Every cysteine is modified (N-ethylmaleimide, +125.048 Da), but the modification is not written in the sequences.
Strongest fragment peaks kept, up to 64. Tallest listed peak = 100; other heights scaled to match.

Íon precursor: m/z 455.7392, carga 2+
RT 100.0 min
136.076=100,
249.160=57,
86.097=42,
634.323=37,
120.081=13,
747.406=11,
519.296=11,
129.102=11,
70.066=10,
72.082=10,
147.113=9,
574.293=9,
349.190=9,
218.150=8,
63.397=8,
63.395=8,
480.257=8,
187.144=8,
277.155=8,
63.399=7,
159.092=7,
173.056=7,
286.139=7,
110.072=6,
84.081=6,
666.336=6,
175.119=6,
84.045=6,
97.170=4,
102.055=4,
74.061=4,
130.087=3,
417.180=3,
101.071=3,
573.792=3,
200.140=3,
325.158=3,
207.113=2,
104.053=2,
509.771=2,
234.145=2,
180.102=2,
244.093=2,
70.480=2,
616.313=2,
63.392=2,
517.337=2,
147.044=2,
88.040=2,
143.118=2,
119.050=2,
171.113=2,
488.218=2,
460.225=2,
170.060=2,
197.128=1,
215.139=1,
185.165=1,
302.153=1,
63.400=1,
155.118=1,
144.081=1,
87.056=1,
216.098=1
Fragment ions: 147.113 = y_1; 218.150 = y_2; 349.190 = y_3; 519.296 = y_5; 634.323 = y_6; 747.406 = y_7; 277.155 = b_2; 129.102 = y_1-H2O; 130.087 = y_1-NH3; 200.140 = y_2-H2O; 616.313 = y_6-H2O; 249.160 = a_2; 143.118 = internal GI-CO; 171.113 = internal GI; 173.056 = internal DG; 286.139 = internal LDG; 302.153 = internal GIM; 417.180 = internal DGIM; 84.081 = immonium K-NH3; 86.097 = immonium L/I; 88.040 = immonium D; 104.053 = immonium M; 136.076 = immonium Y
Top hit: YLDGIMAK
Probability correct: 0.99
Close rivals: nothing close
Mods: none; Error: +0.9 ppm; Explained intensity: 67%; Bond coverage: 6 of 7; Source protein: FI07923p (Karybeta3, Q9VN44); Precursor neutral mass: 909.464 Da; Stretches of unproven order: G4-I5

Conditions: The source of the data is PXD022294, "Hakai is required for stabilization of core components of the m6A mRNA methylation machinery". Organism(s): Drosophila melanogaster. Sample details: strain: S2R+; material: cells; genotype: control knockdown (lacZ dsRNA). Enzyme: trypsin. The instrument in this experiment was Q Exactive Plus; ions were fragmented by HCD.